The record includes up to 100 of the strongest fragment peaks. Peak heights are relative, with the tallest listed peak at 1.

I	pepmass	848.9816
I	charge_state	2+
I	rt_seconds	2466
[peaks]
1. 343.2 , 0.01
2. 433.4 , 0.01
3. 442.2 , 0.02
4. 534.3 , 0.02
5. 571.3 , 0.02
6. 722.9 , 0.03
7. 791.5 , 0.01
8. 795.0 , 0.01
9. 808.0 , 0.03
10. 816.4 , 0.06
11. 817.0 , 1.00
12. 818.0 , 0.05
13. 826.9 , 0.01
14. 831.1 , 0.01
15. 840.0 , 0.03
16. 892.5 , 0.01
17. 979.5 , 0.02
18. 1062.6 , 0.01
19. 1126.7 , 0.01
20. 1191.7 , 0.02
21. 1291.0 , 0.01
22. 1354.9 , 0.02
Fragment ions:
343.2	b1
534.3	y3
571.3	b3
840.0	precursor-H2O^2
Proposed sequence: [TMT6plex]-IVEM[Oxidation]STSK[Acetyl]TGK[TMT6plex] (prob. 90%)
PTMs: a TMT 6/10/11-plex tag on the N-terminus, oxidation on M4, acetylation on K8 and a TMT 6/10/11-plex tag on K11 | Chemical formula: C67[13C]8H131N15[15N]2O24S | Theoretical neutral mass: 1695.9483 Da | Precursor mass error: +0.2 ppm | Matched intensity: 6% | Bonds covered: 3 of 10 | Stretches of unproven order: V2-E3, M4-K8, T9-K11

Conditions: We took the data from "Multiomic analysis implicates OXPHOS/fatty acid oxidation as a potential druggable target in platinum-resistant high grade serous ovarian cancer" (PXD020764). Sample source (organism): Homo sapiens. Sample conditions: material: cells; health: high grade serous ovarian cancer; extract: acetyl-lysine peptide enrichment (acetylome); multiplexed conditions: cell line pairs (platinum-sensitive and resistant), carboplatin 8 h, 24 h or vehicle, plus bridge channel. enzyme=trypsin. These are CID spectra acquired on Orbitrap Fusion. Fragments were measured at unit resolution, so match them within 0.5 m/z.